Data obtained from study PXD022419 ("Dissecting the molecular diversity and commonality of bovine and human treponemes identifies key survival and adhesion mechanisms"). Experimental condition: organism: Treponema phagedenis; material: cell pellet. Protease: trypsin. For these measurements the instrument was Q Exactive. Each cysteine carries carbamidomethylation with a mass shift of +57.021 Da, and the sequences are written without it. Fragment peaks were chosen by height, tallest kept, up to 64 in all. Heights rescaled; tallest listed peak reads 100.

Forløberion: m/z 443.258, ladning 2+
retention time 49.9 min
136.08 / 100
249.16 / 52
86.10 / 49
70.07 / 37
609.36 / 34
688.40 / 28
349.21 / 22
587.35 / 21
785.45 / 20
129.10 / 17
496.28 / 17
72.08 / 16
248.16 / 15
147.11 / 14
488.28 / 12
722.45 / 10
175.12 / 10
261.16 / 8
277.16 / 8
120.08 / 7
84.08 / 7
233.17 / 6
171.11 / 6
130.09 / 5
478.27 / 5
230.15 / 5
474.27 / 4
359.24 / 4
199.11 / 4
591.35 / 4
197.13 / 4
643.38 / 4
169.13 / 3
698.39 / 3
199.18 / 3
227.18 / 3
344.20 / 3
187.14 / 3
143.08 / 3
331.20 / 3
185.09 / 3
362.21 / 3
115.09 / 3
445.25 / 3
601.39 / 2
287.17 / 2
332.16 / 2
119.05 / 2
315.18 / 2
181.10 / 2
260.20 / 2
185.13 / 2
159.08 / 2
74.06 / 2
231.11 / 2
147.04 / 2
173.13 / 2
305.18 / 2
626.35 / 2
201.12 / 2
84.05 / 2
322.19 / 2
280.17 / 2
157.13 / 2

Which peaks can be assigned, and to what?
y1 +K 147.11
y2 +T 248.16
y3 +T 349.21
y4 +F 496.28
y5 +L 609.36
y5²⁺ 305.18
y6 +L 722.45
b2 +YL 277.16
y1-H2O 129.10
y1-NH3 130.09
y2-H2O 230.15
y3-H2O 331.20
y4-H2O 478.27
y5-H2O 591.35
a2 249.16
int LL-CO 199.18
int LL 227.18
int LF-CO 233.17
int LF 261.16
int LFT-H2O 344.20
int LFT 362.21
imm T 74.06
imm K-NH3 84.08
imm L/I 86.10
imm F 120.08
imm Y 136.08

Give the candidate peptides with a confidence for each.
{"YLLFTTK": "confident"}

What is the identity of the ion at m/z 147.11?
The m/z 147.11 peak is y1, meaning the last residue (K), charge 1+.

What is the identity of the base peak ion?
m/z 136.08, ion imm Y, the immonium ion of tyrosine.

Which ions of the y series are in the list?
y1, y2, y3, y4, y5 and y6.

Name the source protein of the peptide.
alpha-L-fucosidase (FUT82_11665, A0AAE6IUS6, Treponema phagedenis), residues 126 to 132 (not unique: other genes encoding it, 1).